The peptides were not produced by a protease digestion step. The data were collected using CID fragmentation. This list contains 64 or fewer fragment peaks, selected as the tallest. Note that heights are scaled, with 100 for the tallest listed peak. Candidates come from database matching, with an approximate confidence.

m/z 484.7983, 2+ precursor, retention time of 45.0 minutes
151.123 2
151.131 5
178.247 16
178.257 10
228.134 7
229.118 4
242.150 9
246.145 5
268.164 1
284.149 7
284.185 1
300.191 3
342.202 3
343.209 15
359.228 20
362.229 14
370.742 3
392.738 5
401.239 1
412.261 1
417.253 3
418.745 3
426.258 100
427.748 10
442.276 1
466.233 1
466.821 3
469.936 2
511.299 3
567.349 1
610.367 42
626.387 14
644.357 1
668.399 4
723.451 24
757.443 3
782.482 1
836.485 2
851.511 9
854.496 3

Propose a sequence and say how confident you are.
{"SVRPAVLQV": "very strong, 99%"}

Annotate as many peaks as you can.
- 228.134: y2-H2O
- 229.118: y2-NH3
- 242.150: int LQ
- 246.145: y2
- 268.164: int PAV
- 342.202: y3-NH3
- 343.209: b3
- 359.228: y3
- 362.229: b7^2
- 417.253: b8-H2O^2
- 426.258: b8^2
- 511.299: b5
- 610.367: b6
- 626.387: y6
- 723.451: b7
- 782.482: y7
- 851.511: b8

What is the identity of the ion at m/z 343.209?
m/z 343.209 is due to b3, that is, the first 3 residues (SVR), charge 1+.

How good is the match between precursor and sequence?
The calculated m/z comes out at 484.7980, for an error of +0.6 ppm.